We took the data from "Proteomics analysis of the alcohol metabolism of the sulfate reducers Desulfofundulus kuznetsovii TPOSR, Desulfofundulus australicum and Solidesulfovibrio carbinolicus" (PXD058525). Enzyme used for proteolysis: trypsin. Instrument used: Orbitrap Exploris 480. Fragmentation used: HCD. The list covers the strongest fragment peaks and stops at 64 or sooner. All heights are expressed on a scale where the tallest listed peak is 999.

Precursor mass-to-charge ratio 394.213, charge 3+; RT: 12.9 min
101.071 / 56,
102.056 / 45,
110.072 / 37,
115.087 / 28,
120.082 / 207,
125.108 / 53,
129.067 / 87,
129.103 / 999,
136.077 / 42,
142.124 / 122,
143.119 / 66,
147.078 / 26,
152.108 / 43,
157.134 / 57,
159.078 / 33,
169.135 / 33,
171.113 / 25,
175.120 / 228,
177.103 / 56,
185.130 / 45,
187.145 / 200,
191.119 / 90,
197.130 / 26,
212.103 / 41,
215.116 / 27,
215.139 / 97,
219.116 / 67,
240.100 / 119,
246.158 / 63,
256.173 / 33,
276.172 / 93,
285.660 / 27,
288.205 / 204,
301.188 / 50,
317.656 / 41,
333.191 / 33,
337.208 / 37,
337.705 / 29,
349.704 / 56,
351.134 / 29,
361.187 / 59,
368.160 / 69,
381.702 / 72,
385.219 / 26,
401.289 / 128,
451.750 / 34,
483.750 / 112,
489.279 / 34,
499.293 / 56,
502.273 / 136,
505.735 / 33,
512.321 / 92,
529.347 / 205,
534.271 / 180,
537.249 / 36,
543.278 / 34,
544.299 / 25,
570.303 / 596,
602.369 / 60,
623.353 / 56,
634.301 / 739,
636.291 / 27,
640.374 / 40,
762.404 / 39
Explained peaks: 175.12 -> y(1), 246.16 -> y(2), 333.19 -> y(3), 537.25 -> y(5), 634.30 -> y(6), 317.66 -> y(6)++, 762.40 -> y(7), 381.70 -> y(7)++, 483.75 -> y(9)++, 534.27 -> y(10)++, 215.14 -> b(2), 570.30 -> y(6)-CH4SO, 349.70 -> y(7)-CH4SO++, 451.75 -> y(9)-CH4SO++, 502.27 -> y(10)-CH4SO++, 197.13 -> b(2)-H2O, 187.15 -> a(2), 120.08 -> imm(F)
Suggested sequence: LTGFKPGM[+15.9949]SAR
Probability: 0.99
Lower-ranked matches: none in contention
Mods: oxidation on M8; Molecular formula: C51H85N15O15S; Monoisotopic mass: 1179.6070 Da; Intensity explained: 44%; Backbone bonds with an ion: 8 of 10; Order taken from the database: G3-F4, G7-M8